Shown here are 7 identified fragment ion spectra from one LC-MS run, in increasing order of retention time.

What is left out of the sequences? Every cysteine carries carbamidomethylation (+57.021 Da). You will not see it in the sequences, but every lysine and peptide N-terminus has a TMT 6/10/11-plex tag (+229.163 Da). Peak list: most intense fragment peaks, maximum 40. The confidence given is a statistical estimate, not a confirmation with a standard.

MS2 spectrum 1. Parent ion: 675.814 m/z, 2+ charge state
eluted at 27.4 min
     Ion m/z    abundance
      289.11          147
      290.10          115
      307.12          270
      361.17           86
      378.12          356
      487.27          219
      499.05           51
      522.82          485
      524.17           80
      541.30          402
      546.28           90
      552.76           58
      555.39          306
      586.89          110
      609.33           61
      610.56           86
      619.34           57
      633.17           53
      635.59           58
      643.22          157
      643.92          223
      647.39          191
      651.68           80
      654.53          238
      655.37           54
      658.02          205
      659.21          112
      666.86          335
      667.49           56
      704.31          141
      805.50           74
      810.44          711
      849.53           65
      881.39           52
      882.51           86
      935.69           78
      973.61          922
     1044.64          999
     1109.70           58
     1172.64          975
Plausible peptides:
1. SQTTYYAQC - 99%
Modifications: only the fixed ones | Molecular formula: C55[13C]4H88N13[15N]O20S | Theoretical neutral mass: 1349.6125 Da | Intensity explained: 66% | Cleavages seen: 6 of 8 | Protein match: Endophilin-B2 (SH3GLB2, Q9NR46) | Cleavage: one end was not made by the enzyme
Assignments: y2-H2O+ 289.11, y2+ 307.12, y3-NH3+ 361.17, y3+ 378.12, y4-NH3+ 524.17, y4+ 541.30, b3+ 546.28, a4+ 619.34, b4+ 647.39, p-H2O++ 666.86, y5+ 704.31, y6+ 805.50, b5+ 810.44, b6+ 973.61, b7+ 1044.64, b8+ 1172.64

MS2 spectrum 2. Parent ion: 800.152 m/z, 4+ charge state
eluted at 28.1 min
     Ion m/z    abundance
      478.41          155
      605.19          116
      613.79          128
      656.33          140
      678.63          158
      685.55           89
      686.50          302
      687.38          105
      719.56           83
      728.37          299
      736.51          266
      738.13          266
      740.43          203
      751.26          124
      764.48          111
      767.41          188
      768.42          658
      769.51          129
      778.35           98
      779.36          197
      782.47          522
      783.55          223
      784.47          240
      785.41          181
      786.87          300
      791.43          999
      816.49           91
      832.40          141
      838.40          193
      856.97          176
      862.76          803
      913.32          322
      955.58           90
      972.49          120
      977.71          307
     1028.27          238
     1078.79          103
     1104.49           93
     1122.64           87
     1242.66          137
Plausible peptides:
1. SLQQPATSTTETPASPAHTTPQTQSTSGR - 90%
Modifications: only the fixed ones | Molecular formula: C129[13C]4H218N39[15N]O51 | Theoretical neutral mass: 3196.5799 Da | Intensity explained: 37% | Cleavages seen: 10 of 28 | Protein match: Cyclic AMP-dependent transcription factor ATF-2 (ATF2, P15336) | Cleavage: one end was not made by the enzyme
Assignments: b4+ 686.50, b4+ M+1 687.38, y21+++ or y7-NH3+ 719.56, y7+ 736.51, y15++ 778.35, y23+++ 782.47, y25+++ 838.40, y17++ 862.76, y18++ 913.32, b7+ 955.58, y19++ 977.71, y20++ 1028.27, y21++ 1078.79

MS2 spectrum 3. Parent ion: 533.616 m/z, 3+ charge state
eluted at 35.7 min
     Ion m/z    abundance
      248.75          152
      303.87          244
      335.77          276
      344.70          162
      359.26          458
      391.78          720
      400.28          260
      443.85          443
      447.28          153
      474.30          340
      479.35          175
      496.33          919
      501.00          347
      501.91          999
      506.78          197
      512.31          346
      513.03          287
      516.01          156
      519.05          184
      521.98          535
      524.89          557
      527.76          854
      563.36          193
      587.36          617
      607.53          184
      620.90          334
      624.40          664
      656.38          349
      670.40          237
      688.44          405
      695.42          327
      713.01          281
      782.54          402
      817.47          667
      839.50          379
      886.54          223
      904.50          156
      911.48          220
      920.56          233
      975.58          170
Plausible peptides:
1. EDITQ[+0.9840]SAQHALR - 99%
Modifications: deamidation on Q5 | Molecular formula: C64[13C]4H112N19[15N]O24 | Theoretical neutral mass: 1597.8263 Da | Intensity explained: 65% | Cleavages seen: 9 of 11 | Protein match: Interleukin enhancer-binding factor 3 (ILF3, Q12906)
Assignments: y4++ 248.75, b4++ 344.70, y3+ or b1+ 359.26, y7++ 391.78, b6-H2O++ 443.85, y8-H2O++ 447.28, b2+ 474.30, y4-NH3+ or b7-H2O++ 479.35, y4+ 496.33, y9++ 506.78, p-H2O+++ 527.76, y10++ 563.36, b3+ 587.36, y11++ or b9++ 620.90, y5+ 624.40, b10++ 656.38, b4-H2O+ 670.40, b4+ 688.44, y6+ 695.42, b11++ 713.01, y7+ 782.54, b5+ 817.47, b6+ 904.50, y8+ 911.48, b7+ 975.58

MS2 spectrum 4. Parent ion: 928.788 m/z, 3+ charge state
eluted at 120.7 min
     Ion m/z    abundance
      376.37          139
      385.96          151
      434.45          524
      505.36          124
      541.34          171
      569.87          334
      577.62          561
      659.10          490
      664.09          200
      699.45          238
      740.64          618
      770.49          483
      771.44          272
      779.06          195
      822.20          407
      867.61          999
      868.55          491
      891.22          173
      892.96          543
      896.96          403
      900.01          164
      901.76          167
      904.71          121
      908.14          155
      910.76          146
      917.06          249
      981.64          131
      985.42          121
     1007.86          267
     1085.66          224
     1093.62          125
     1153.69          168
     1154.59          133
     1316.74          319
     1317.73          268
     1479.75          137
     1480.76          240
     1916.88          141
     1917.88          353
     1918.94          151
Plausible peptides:
1. YVTM[+15.9949]VENAYYYCNPPPAEK at M+1 - 98%
Modifications: oxidation on M4 | Molecular formula: C121[13C]8H189N25[15N]2O37S2 | Theoretical neutral mass: 2782.3388 Da | Intensity explained: 67% | Cleavages seen: 9 of 18 | Protein match: Regulator of nonsense transcripts 2 (UPF2, Q9HAU5)
Assignments: y1+ 376.37, y5++ 385.96, y6++ 434.45, y2+ 505.36, b8++ 577.62, b9++ 659.10, b10++ 740.64, y5+ 770.49, y5+ M+1 771.44, b11++ 822.20, y6+ 867.61, y6+ M+1 868.55, b12-H2O++ 892.96, b12++ 901.76, y7+ 981.64, b14++ 1007.86, b8+ 1153.69, b8+ M+1 1154.59, b9+ 1316.74, b9+ M+1 1317.73, b10+ 1479.75, b13+ 1916.88

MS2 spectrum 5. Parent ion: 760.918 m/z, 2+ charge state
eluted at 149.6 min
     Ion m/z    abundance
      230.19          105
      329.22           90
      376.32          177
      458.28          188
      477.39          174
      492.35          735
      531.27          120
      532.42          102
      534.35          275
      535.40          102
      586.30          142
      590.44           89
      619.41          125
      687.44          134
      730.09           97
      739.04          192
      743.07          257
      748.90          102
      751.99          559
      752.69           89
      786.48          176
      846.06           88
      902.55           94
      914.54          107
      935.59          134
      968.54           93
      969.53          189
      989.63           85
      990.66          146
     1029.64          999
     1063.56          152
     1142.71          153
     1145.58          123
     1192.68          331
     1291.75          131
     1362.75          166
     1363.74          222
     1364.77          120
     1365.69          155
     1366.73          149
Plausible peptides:
1. VQ[+0.9840]QTVQDLFGR - 99%
Modifications: deamidation on Q2 | Molecular formula: C64[13C]4H110N17[15N]O21 | Theoretical neutral mass: 1519.8197 Da | Intensity explained: 52% | Cleavages seen: 8 of 10 | Protein match: Stress-70 protein, mitochondrial (HSPA9, P38646)
Assignments: b1+ 329.22, b2+ 458.28, y4+ 492.35, b3+ 586.30, y5-NH3+ 590.44, b4+ 687.44, p-H2O++ 751.99, b5+ 786.48, b6+ 914.54, y8+ 935.59, b7+ 1029.64, y9+ 1063.56, b8+ 1142.71, y10+ 1192.68

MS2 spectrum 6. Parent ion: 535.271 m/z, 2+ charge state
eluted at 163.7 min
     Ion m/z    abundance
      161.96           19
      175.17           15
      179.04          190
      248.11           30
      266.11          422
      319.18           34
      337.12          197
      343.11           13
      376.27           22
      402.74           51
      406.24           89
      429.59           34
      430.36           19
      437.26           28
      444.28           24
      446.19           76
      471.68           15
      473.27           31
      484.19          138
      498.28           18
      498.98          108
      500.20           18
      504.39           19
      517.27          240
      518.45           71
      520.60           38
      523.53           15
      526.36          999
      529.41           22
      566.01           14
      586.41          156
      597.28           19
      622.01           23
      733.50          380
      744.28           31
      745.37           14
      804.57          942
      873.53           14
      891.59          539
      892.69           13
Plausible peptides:
1. GWLFASC - 99%
Modifications: only the fixed ones | Molecular formula: C47[13C]4H73N10[15N]O12S | Theoretical neutral mass: 1068.5265 Da | Intensity explained: 79% | Cleavages seen: 5 of 6 | Protein match: Transducin beta-like protein 3 (TBL3, Q12788) | Cleavage: one end was not made by the enzyme
Assignments: y1+ 179.04, y2-H2O+ 248.11, y2+ 266.11, y3-H2O+ 319.18, y3+ 337.12, b2+ 473.27, y4+ 484.19, p-H2O++ 526.36, b3+ 586.41, b4+ 733.50, b5+ 804.57, b6-H2O+ 873.53, b6+ 891.59, b6+ M+1 892.69

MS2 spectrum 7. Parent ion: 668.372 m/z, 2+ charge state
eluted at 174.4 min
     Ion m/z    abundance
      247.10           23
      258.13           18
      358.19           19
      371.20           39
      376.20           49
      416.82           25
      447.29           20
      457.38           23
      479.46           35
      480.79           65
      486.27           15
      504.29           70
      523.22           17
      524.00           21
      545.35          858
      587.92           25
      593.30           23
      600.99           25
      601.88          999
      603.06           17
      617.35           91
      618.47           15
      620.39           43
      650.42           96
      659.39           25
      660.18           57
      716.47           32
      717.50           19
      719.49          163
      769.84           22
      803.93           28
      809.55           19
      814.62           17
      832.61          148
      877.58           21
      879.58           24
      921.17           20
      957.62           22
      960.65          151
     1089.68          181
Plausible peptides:
1. NIYVLQELD - 99%
Modifications: only the fixed ones | Molecular formula: C58[13C]4H99N12[15N]O19 | Theoretical neutral mass: 1334.7285 Da | Intensity explained: 31% | Cleavages seen: 6 of 8 | Protein match: X-ray repair cross-complementing protein 6 (XRCC6, P12956) | Cleavage: one end was not made by the enzyme
Assignments: y2+ 247.10, y3-H2O+ 358.19, y3+ 376.20, b2+ 457.38, y4-H2O+ 486.27, y4+ 504.29, y5+ 617.35, y5+ M+1 618.47, b3+ 620.39, p-H2O++ 659.39, y6+ 716.47, y6+ M+1 717.50, b4+ 719.49, b5-H2O+ 814.62, b5+ 832.61, y7+ 879.58, b6+ 960.65, b7+ 1089.68

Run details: The analysed material came from Homo sapiens. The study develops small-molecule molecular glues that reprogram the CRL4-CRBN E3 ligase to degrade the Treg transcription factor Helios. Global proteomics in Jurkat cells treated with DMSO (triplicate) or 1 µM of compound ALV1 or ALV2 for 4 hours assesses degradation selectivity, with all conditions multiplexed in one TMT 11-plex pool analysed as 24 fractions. Proteolysis: trypsin. For these measurements the instrument was Orbitrap Fusion Lumos and fragmentation was done by CID. Fragment masses are of low resolution, good to about 0.5 m/z.